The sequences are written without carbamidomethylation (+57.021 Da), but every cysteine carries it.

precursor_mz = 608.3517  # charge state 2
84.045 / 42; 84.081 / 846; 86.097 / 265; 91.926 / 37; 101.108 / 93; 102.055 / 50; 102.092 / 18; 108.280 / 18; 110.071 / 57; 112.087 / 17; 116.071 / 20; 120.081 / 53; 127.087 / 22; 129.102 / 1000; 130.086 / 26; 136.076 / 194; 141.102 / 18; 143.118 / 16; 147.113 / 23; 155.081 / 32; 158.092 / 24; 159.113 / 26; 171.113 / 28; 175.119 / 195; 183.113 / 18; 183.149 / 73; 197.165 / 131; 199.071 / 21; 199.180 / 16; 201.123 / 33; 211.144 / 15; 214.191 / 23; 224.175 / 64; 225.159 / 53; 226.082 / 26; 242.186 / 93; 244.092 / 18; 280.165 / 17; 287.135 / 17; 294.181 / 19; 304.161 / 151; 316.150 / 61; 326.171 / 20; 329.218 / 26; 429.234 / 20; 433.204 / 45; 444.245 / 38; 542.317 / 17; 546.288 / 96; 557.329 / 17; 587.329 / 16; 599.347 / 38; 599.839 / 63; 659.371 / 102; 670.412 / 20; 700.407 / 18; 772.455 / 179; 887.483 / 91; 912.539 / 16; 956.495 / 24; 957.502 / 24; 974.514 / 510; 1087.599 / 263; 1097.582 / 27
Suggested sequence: KLSDLLLEER, high, 99%
Elemental formula: C53H94N14O18
Theoretical neutral mass: 1214.6871 Da
Mass error: +1.5 ppm
Share of listed intensity explained: 64%
Bonds covered: 9 of 9
Species: Acetivibrio thermocellus
Observed mass: 1214.689 Da
Residues the ladder does not order: none
Peak identities: 84.081 K-NH3 immonium, 974.514 y8, 86.097 L/I immonium, 1087.599 y9, 175.119 y1, 772.455 y6, 304.161 y2, 659.371 y5, 546.288 y4, 101.108 a1, 242.186 b2, 887.483 y7, 224.175 b2-H2O, 599.839 precursor-NH3 2+, 316.150 LSD internal, 225.159 b2-NH3, 102.055 E immonium, 433.204 y3, 84.045 E-H2O immonium, 599.347 precursor-H2O 2+, 444.245 b4, 201.123 LS internal, 329.218 b3, 957.502 y8-H2O 13C, 956.495 y8-H2O, 158.092 y1-NH3, 214.191 a2, 429.234 LSDL internal, 670.412 b6, 183.113 LS-H2O internal, 557.329 b5, 287.135 y2-NH3, 112.087 R-NH3 immonium, 912.539 b8

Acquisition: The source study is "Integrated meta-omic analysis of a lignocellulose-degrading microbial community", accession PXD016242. Sample details: organism: SEM1b microbial consortium (Ruminiclostridium thermocellum, Coprothermobacter proteolyticus, Methanothermobacter thermautotrophicus and others); material: cells from culture; medium: spruce cellulose medium; time: 13 h. The protease here was trypsin. Instrument and fragmentation method: Q Exactive, HCD.